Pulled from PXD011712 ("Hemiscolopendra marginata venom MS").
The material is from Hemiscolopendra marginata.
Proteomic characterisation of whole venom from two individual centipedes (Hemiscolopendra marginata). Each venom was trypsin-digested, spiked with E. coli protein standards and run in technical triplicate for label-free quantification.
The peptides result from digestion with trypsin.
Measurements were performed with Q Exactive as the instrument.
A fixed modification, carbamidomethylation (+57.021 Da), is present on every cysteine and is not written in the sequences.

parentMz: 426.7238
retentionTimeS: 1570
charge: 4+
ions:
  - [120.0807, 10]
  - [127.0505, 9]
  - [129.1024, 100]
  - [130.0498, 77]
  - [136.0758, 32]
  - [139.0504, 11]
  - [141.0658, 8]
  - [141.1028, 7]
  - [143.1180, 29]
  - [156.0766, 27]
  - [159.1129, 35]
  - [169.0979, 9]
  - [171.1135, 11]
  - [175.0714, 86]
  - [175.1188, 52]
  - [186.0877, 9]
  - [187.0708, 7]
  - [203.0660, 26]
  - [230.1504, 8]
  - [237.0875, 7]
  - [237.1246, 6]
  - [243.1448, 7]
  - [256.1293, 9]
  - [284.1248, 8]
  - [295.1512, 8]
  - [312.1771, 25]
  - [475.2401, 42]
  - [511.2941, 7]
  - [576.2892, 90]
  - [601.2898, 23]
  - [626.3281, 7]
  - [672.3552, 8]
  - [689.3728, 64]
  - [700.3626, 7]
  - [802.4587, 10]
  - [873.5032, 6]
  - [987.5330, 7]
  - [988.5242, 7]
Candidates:
- DSVADTKNAILTYHR: 99%
Precursor error: +1.3 ppm; Matched intensity: 59%; Bonds covered: 9 of 14; Measured neutral mass: 1702.866 Da; Residues whose order the peaks leave open: D1-S2, V3-K7
Fragment matches: 576.2892 y4, 175.0714 a2, 689.3728 y5, 175.1188 y1, 475.2401 y3, 136.0758 imm(Y), 143.1180 VA-28 internal, 203.0660 b2, 312.1771 y2, 171.1135 VA internal, 802.4587 y6, 186.0877 NA internal, 295.1512 y2-17, 230.1504 TK internal, 284.1248 b3-18, 243.1448 KN internal, 187.0708 AD internal, 987.5330 y8, 873.5032 y7